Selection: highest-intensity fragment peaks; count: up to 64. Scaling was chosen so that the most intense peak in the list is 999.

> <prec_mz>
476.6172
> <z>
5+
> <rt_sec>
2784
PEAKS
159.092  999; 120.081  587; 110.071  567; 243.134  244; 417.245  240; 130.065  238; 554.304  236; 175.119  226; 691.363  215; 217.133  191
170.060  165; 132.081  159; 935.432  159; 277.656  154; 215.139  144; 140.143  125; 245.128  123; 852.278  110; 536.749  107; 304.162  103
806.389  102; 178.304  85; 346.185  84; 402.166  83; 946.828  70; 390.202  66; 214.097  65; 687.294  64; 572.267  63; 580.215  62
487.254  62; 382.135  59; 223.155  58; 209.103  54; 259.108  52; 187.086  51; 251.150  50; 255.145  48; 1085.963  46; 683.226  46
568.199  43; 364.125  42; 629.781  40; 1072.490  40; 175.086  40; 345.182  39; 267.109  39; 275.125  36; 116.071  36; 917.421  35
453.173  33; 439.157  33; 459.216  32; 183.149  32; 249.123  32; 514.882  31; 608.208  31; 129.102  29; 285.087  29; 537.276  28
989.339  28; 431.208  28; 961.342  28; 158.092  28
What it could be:
* LEFPFWWDDAHEDHHIER | 99%
Molecular formula: C111H143N29O31
Intensity explained: 75%
Backbone bonds with an ion: 14 of 17
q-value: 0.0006
Cleavage: one end was not made by the enzyme
Explained peaks: imm H (110.071); imm F (120.081); y1-NH3 (158.092); imm W (159.092); y1 (175.119); int(AH) (209.103); a2 (215.139); int(FP-CO) (217.133); int(HI-CO) (223.155); b2 (243.134); int(FP) (245.128); int(HI) (251.150); int(HE) (267.109); int(HH) (275.125); y4++ (277.656); y2 (304.162); y5++ (346.185); int(HED-H2O) (364.125); int(HED) (382.135); b3 (390.202); y3 (417.245); int(PFW) (431.208); int(DDAH) (439.157); int(DAHE) (453.173); y7-H2O++ (459.216); b4 (487.254); y8++ (536.749); y4-NH3 (537.276); y4 (554.304); y9++ (572.267); y10++ (629.781); y11++ (687.294); y5 (691.363); y6 (806.389); y7-H2O (917.421); y7 (935.432); y8 (1072.490)

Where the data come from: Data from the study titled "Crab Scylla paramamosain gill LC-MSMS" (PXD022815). Material from Scylla paramamosain was analysed. Proteins were digested with trypsin. Acquired on Orbitrap Fusion Lumos with HCD.